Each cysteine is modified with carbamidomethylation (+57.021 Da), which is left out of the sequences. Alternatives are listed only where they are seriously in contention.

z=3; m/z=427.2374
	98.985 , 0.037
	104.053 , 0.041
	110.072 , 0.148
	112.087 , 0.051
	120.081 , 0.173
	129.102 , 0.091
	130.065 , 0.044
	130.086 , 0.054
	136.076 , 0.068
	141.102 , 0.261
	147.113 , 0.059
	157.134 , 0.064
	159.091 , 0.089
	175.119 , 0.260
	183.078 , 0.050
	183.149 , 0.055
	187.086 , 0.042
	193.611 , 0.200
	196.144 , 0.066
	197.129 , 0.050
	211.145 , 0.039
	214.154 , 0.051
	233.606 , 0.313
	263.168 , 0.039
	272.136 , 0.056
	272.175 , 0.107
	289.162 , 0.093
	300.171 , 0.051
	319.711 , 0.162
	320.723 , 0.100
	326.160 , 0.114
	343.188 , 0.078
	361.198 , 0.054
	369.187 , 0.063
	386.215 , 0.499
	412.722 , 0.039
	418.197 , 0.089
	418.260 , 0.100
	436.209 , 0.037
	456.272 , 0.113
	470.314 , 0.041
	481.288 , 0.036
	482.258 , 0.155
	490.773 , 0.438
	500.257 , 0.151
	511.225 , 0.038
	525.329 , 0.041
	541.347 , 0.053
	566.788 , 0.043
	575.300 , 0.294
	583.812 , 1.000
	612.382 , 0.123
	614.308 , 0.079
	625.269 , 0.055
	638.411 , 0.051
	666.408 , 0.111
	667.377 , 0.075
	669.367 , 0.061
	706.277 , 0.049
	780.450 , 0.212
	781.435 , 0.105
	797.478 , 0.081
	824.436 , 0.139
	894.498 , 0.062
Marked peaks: 175.119 y1 +R; 289.162 y2 +N; 386.215 y3 +P; 193.611 y3++; 500.257 y4 +N; 824.436 y7 +PLN; 412.722 y7++; 490.773 y8++ +R; 583.812 y9++ +W; 300.171 b2 +LW; 456.272 b3 +R; 666.408 b5 +PL; 780.450 b6 +N; 894.498 b7 +N; 272.136 y2-NH3; 369.187 y3-NH3; 482.258 y8-NH3++; 575.300 y9-NH3++; 272.175 a2; 638.411 a5; 183.149 int(PL-CO); 211.145 int(PL); 343.188 int(WR); 481.288 int(RPLN); 112.087 imm. R-NH3; 159.091 imm. W
Candidate: LWRPLNNPNR (0.99)
Chemical formula: C57H90N20O14; Calculated monoisotopic mass: 1278.6945 Da; Matched intensity: 58%; Neutral mass: 1278.690 Da

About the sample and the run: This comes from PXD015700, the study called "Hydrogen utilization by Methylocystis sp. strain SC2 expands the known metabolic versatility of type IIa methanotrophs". The sample was prepared from Methylocystis hydrogenophila. The digest was prepared with trypsin. For these measurements the instrument was Q Exactive.